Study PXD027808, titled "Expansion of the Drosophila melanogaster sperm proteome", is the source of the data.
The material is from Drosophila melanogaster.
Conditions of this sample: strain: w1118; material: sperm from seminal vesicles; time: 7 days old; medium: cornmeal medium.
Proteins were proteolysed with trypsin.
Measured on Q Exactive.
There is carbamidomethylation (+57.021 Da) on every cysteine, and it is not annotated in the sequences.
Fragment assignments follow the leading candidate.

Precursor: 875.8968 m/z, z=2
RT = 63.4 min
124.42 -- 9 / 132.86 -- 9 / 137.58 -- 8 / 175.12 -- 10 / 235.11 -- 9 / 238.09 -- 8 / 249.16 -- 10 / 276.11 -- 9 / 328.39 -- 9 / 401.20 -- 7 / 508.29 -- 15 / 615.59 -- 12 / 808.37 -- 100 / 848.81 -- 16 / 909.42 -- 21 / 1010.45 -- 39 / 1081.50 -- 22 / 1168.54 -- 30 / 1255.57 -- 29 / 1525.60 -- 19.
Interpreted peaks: y1 +R 175.12, y6 808.37, y7 +T 909.42, y8 +T 1010.45, y9 +A 1081.50, y10 +S 1168.54, y11 +S 1255.57, b2 +SF 235.11
Possible sequences:
1. SFNFSSATTPNMYQR, near certain
Mods: none | Elemental formula: C76H111N21O25S | Calculated mass: 1749.7781 Da | Error: +0.6 ppm | Bond coverage: 8 of 14 | Species: Drosophila melanogaster | Precursor neutral mass: 1749.779 Da